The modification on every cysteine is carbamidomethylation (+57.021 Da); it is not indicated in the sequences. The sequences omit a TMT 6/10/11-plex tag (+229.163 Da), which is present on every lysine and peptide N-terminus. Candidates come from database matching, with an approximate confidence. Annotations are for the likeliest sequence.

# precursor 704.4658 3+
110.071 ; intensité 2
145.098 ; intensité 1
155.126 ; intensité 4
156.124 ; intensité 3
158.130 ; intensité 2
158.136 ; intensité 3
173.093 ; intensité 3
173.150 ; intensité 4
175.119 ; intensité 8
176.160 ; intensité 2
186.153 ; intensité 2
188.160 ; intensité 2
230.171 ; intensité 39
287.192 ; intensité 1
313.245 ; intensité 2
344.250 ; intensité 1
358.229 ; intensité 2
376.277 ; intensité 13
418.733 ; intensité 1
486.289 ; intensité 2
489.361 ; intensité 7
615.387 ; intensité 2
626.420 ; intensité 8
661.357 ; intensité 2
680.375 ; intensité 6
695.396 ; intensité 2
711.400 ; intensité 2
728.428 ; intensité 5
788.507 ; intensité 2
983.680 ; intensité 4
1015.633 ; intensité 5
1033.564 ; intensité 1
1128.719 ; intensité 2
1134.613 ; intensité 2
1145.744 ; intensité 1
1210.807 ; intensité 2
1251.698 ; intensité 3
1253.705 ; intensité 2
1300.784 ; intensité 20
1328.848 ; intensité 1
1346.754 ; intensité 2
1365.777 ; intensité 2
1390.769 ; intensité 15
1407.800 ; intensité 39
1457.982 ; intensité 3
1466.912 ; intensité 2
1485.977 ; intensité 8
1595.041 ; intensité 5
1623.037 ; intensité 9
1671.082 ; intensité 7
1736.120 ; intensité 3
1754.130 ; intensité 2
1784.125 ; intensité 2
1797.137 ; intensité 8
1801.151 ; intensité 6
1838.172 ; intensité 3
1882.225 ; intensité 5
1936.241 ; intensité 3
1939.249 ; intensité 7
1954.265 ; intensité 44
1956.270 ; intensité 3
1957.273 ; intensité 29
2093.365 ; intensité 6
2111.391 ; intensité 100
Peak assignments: 376.28 -> y1 +K, 489.36 -> y2 +I, 626.42 -> y3 +H, 983.68 -> y4 +K, 1210.81 -> y6 +NL, 788.51 -> b3 +NKS, 1015.63 -> b5 +LN, 1128.72 -> b6 +L, 1485.98 -> b7 +K, 1623.04 -> b8 +H, 1736.12 -> b9 +I, 1457.98 -> a7, 1595.04 -> a8, 2111.39 -> precursor, 110.07 -> imm H, 230.17 -> tag ion
Possible sequences:
1) NKSLNLKHIK, probable, 90%
Calculated mass: 2110.3762 Da
Mass error: -0.3 ppm
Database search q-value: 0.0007
From protein: Spliceosome RNA helicase DDX39B (DDX39B, Q13838)
Position in protein: 182-191
Organism: Homo sapiens
Order taken from the database: N1-S3

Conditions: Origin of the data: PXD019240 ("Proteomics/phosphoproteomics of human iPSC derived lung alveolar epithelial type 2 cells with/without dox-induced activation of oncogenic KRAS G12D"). Organism: Homo sapiens. Recorded for this sample: strain: iPSC line with NKX2-1 GFP and SFTPC tdTomato reporters; material: iPSC-derived alveolar epithelial type 2 cells; genotype: doxycycline-inducible KRAS G12D in AAVS1; extract: whole proteome; tmt mix: doxycycline vs vehicle. The digest was prepared with trypsin. Spectrometer: Q Exactive HF-X. These are deconvoluted peaks, so an ion of higher charge, the precursor included, can appear at its 1+ m/z.